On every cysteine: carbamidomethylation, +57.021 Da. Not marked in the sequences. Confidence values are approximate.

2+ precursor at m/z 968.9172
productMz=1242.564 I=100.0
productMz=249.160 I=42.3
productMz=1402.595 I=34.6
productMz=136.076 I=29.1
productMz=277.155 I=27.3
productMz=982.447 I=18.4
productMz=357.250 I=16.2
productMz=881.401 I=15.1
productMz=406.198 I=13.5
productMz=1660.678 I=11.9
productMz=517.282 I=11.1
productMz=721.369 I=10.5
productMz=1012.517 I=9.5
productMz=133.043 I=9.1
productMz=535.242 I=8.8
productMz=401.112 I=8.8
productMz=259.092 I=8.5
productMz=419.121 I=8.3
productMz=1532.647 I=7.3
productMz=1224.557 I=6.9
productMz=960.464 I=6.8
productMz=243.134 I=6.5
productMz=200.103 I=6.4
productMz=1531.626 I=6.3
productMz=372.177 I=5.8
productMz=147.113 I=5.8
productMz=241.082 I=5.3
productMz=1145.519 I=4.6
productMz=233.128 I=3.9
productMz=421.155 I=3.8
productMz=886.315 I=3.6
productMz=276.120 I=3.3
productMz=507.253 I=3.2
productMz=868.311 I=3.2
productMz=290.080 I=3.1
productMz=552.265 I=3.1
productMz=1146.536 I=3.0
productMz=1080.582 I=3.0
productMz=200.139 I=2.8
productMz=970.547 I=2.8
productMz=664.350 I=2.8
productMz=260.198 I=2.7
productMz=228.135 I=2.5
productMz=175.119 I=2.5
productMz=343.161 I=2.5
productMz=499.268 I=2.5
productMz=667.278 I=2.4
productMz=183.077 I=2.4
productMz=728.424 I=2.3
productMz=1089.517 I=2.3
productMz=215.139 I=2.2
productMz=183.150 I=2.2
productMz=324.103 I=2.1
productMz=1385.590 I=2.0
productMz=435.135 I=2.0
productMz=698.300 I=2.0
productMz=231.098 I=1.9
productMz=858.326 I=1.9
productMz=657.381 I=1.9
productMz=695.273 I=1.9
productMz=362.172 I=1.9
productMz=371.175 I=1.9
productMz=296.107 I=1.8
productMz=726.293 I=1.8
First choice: YLEECPYTCGFCPLK
Conf.: 99%
Modifications: only the fixed ones; Precursor error: -0.4 ppm; Share of listed intensity explained: 83%; Bonds covered: 13 of 14; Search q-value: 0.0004; Protein match: ShKT domain-containing protein (NEMVEDRAFT_v1g198760, A7RLA1); Species: Nematostella vectensis; Measured neutral mass: 1935.820 Da; Stretches of unproven order: Y1-L2
Peak annotations: 1242.564 = y10 | 249.160 = a2 | 1402.595 = y11 | 136.076 = immonium Y | 277.155 = b2 | 982.447 = y8 | 357.250 = y3 | 881.401 = y7 | 406.198 = b3 | 1660.678 = y13 | 517.282 = y4 | 721.369 = y6 | 133.043 = immonium C(cam) | 535.242 = b4 | 401.112 = internal EEC-H2O | 259.092 = internal EE | 419.121 = internal EEC | 1224.557 = y10-H2O | 243.134 = internal LE | 1531.626 = y12 | 372.177 = internal LEE | 147.113 = y1 | 241.082 = internal EE-H2O | 1145.519 = y9 | 421.155 = internal CPY | 290.080 = internal EC | 664.350 = y5 | 260.198 = y2 | 499.268 = y4-H2O | 667.278 = a5 | 215.139 = internal LE-CO | 231.098 = internal EE-CO | 695.273 = b5 | 362.172 = internal PYT | 371.175 = internal CPL | 726.293 = internal PYTCGF

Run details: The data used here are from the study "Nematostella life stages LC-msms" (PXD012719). The sample was sourced from Nematostella vectensis. Digestion of the proteins employed trypsin. Instrument used: Q Exactive. These are deconvoluted peaks, so an ion of higher charge, the precursor included, can appear at its 1+ m/z.